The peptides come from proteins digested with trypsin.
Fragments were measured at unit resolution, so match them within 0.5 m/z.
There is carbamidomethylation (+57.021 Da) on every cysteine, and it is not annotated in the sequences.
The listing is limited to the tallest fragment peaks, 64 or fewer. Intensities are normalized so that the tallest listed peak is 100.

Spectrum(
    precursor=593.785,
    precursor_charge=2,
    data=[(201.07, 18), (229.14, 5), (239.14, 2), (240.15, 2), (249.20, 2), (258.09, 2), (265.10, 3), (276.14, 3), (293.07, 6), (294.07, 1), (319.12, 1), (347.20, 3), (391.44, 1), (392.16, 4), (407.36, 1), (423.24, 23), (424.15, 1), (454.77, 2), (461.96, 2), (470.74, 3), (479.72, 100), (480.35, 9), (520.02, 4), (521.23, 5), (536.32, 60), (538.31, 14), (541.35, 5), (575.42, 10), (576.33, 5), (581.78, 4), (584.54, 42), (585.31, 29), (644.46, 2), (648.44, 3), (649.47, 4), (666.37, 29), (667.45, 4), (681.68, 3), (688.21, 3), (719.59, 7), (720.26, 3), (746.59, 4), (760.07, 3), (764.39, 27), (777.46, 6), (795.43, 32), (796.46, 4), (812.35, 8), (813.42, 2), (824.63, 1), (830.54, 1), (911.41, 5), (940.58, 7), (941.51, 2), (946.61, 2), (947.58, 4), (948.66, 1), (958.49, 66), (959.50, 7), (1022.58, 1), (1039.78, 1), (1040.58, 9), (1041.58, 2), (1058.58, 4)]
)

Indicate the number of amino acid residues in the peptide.
Residues: 9.

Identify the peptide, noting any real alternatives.
DIYEKDFEK
Conf.: near certain, 99%
Competing matches: none

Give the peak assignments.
[(276.14, "y2"), (423.24, "y3"), (538.31, "y4"), (666.37, "y5"), (795.43, "y6"), (958.49, "y7"), (479.72, "y7^2"), (536.32, "y8^2"), (229.14, "b2"), (392.16, "b3"), (764.39, "b6"), (911.41, "b7"), (1040.58, "b8"), (648.44, "y5-18"), (777.46, "y6-18"), (940.58, "y7-18"), (201.07, "a2"), (584.54, "precursor-18^2"), (424.15, "y3+i"), (667.45, "y5+i"), (796.46, "y6+i"), (959.50, "y7+i"), (1041.58, "b8+i")]

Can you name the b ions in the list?
b2, b3, b6, b7 and b8.

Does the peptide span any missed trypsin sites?
Yes: after K5 (1 in all).